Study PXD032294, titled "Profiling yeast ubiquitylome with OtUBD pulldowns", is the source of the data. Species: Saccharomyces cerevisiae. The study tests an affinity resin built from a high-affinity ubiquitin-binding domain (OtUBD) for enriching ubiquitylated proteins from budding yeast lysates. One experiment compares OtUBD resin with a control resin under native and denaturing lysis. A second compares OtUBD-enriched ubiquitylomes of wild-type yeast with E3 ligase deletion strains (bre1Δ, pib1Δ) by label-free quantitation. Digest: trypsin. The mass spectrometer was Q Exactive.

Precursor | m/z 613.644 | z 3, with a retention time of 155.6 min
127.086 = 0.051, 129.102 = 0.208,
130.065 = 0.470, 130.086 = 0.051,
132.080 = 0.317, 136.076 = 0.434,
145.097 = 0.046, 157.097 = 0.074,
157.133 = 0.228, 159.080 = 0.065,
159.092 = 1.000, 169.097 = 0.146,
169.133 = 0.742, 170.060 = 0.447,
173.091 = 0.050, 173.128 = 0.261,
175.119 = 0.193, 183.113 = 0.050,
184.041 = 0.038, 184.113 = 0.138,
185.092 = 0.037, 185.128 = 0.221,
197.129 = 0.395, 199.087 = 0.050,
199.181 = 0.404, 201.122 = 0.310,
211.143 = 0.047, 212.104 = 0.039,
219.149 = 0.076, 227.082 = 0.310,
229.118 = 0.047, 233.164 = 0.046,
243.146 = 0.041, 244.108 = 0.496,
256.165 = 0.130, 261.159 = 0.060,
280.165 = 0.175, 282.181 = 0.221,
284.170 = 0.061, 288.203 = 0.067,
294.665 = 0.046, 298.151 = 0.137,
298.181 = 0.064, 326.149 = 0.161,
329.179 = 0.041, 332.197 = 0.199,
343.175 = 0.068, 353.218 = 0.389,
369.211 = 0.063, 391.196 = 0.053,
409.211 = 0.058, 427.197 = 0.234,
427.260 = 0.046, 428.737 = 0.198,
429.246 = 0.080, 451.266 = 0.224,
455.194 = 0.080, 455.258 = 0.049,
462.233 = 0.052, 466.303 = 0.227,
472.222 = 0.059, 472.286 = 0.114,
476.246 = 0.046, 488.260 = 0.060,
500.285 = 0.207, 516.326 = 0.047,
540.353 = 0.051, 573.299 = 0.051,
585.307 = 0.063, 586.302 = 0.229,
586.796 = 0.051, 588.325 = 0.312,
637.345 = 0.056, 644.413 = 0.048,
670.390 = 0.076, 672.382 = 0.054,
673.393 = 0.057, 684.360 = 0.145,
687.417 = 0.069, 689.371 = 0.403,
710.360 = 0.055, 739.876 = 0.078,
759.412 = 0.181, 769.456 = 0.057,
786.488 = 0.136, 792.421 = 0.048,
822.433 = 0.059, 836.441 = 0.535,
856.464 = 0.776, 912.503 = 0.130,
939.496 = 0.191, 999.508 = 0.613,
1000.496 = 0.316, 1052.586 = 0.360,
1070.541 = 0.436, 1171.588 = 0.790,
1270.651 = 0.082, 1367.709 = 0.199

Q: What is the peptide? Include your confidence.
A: {"WGVEPVTAYFTHYLR": "near certain"}

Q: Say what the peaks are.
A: y1 +R at 175.12 | y2 +L at 288.20 | y3 +Y at 451.27 | y4 +H at 588.33 | y4^2 at 294.67 | y5 +T at 689.37 | y6 +F at 836.44 | y7 +Y at 999.51 | y8 +A at 1070.54 | y9 +T at 1171.59 | y9^2 at 586.30 | y10 +V at 1270.65 | y11 +P at 1367.71 | y11^2 at 684.36 | b2 +WG at 244.11 | b3 +V at 343.18 | b4 +E at 472.22 | y12-18^2 at 739.88 | int. PVTA at 369.21 | Y immonium at 136.08 | W immonium at 159.09

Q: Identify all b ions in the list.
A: b2, b3 and b4.

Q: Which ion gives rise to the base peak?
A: Assignment for m/z 159.092: W immonium, i.e. the immonium ion of tryptophan.

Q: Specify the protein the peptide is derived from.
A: Dol-P-Man:Man(7)GlcNAc(2)-PP-Dol alpha-1,6-mannosyltransferase (ALG12, P53730), residues 271 to 285.

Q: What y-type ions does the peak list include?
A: y1, y2, y3, y4, y5, y6, y7, y8, y9, y10 and y11.